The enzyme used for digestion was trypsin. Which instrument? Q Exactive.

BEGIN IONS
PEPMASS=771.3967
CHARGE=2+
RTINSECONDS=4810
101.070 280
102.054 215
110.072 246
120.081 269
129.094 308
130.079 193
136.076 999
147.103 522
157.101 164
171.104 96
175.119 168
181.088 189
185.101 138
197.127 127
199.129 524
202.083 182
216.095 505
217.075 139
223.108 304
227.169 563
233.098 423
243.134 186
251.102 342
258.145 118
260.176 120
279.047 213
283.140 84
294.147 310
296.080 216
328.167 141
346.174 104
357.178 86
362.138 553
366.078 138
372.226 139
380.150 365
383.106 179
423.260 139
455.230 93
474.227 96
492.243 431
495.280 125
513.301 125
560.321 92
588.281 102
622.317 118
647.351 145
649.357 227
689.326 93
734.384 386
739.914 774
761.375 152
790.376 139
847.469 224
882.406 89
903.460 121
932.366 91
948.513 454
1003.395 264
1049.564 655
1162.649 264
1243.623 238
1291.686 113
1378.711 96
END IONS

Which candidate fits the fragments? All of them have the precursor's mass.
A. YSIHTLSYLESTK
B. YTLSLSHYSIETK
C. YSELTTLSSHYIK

C. The counts of b and y ions that match are 3 for A, 1 for B and 12 for C.

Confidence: confident, 99%
Peak assignments:
- 102.05: Imm-E
- 110.07: Imm-H
- 136.08: Imm-Y
- 223.11: a2
- 251.10: b2
- 362.14: b3-H2O
- 380.15: b3
- 423.26: y3
- 560.32: y4
- 647.35: y5
- 734.38: y6
- 847.47: y7
- 948.51: y8
- 1049.56: y9
- 1162.65: y10
- 1291.69: y11
- 1378.71: y12